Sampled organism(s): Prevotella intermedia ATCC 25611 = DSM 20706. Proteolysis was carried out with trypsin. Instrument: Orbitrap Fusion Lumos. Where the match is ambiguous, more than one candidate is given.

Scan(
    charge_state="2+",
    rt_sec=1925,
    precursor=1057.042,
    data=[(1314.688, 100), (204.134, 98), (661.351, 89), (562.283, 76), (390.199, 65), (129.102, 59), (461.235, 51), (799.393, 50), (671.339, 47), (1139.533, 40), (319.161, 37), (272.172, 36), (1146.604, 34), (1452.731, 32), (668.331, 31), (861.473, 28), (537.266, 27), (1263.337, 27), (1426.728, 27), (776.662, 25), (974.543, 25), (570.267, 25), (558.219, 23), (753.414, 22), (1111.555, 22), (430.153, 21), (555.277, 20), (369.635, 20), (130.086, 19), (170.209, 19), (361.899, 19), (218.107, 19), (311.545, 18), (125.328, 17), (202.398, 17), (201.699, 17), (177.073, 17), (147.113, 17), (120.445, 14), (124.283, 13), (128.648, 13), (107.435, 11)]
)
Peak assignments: 1314.69 [y14] | 204.13 [y2] | 661.35 [y7] | 562.28 [y6] | 390.20 [y4] | 129.10 [y1-H2O] | 461.24 [y5] | 799.39 [b7] | 671.34 [b6] | 1139.53 [b11] | 319.16 [y3] | 1146.60 [y12] | 1452.73 [b14] | 668.33 [b13-H2O(2+)] | 861.47 [y9] | 974.54 [y10] | 570.27 [b11(2+)] | 555.28 [int PAGDLT] | 130.09 [y1-NH3] | 147.11 [y1]
Ranking:
- KLAENDQPAGDLTVVTAADGK, 0.99
Modifications: none
Calculated monoisotopic mass: 2112.0699 Da
Cleavages seen: 12 of 20
Species: Prevotella intermedia
Precursor neutral mass: 2112.069 Da